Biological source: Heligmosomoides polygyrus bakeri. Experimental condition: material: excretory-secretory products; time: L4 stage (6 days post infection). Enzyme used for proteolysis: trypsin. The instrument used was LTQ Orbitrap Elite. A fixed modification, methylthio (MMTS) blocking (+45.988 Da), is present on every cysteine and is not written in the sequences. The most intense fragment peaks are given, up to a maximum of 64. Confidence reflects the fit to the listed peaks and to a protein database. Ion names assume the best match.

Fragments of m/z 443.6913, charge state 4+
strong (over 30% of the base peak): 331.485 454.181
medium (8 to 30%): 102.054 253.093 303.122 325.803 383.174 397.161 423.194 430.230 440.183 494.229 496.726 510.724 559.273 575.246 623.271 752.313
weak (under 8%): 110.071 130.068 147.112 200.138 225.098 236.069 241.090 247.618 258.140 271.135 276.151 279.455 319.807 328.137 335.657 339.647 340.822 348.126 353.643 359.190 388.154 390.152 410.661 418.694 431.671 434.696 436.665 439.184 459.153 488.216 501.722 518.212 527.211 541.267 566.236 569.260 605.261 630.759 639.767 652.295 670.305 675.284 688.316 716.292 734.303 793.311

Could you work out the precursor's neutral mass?
Taking the proton mass 1.00728 off the m/z and then multiplying by 4 gives 1770.736 Da.

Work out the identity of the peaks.
147.112 [y1] | 423.194 [y3] | 494.229 [y4] | 247.618 [y4++] | 623.271 [y5] | 752.313 [y6] | 253.093 [b2] | 390.152 [b3] | 527.211 [b4] | 793.311 [b6] | 397.161 [b6++] | 454.181 [b7++] | 303.122 [b7+++] | 510.724 [b8++] | 340.822 [b8+++] | 575.246 [b9++] | 639.767 [b10++] | 675.284 [b11++] | 130.068 [y2-NH3++] | 359.190 [y3-CH4SO] | 430.230 [y4-CH4SO] | 559.273 [y5-CH4SO] | 605.261 [y5-H2O] | 688.316 [y6-CH4SO] | 734.303 [y6-H2O] | 388.154 [b6-H2O++] | 501.722 [b8-H2O++] | 566.236 [b9-H2O++] | 630.759 [b10-H2O++] | 225.098 [a2] | 439.184 [p-H2O++++] | 518.212 [internal-HEHN] | 102.054 [imm. E] | 110.071 [imm. H]

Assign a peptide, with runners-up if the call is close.
DHHHEHNIEEAM[Oxidation]EK
Probability correct: 99%

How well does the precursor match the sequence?
Calc. m/z 443.6918, error -1.1 ppm.

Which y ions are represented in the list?
y1, y3, y4, y5 and y6.

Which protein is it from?
F-BAR domain-containing protein (HPBE_LOCUS9834, A0A3P7ZEG5), residues 1475 to 1488.

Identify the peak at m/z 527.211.
For m/z 527.211, the assignment is b4: the first 4 residues (DHHH), charge 1+.